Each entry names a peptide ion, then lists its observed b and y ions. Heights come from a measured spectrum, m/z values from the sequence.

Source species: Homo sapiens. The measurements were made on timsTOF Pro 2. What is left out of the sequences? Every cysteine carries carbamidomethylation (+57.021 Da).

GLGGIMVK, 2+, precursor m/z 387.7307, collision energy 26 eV
228.13=100 b3; 246.18=73 y2; 377.22=36 y3; 490.31=88 y4; 547.33=37 y5;
604.35=91 y6

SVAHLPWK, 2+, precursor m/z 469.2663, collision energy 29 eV
333.19=29 y2; 395.20=100 b4; 430.24=85 y3; 508.29=52 b5; 543.33=13 y4;
605.34=46 b6; 680.39=27 y5; 751.42=52 y6

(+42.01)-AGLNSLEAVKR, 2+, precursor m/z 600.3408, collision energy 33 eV
284.16=34 b3; 303.21=22 y2; 398.20=22 b4; 402.28=40 y3; 473.32=80 y4;
485.24=37 b5; 602.36=100 y5; 715.45=54 y6; 727.36=9 b7; 798.40=13 b8;
802.48=54 y7; 897.47=20 b9; 916.52=99 y8; 1029.61=25 y9; 1086.63=4 y10

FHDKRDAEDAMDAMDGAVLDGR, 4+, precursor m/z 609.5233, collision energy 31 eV
232.14=25 y2; 285.13=57 b2; 347.17=19 y3; 400.16=13 b3; 460.25=100 y4;
500.24=60 b8++; 557.75=22 b9++; 559.32=63 y5; 593.27=45 b10++; 630.36=45 y6;
658.79=36 b11++; 661.30=14 y13++; 687.38=75 y7; 716.30=32 b12++; 718.81=13 y14++;
751.82=42 b13++; 799.38=19 b6; 802.41=34 y8; 817.34=22 b14++; 818.85=6 y16++;
874.85=24 b15++; 938.88=16 b17++; 1114.49=19 b9; 1185.53=6 b10; 1316.57=26 b11;
1431.60=14 b12; 1502.63=36 b13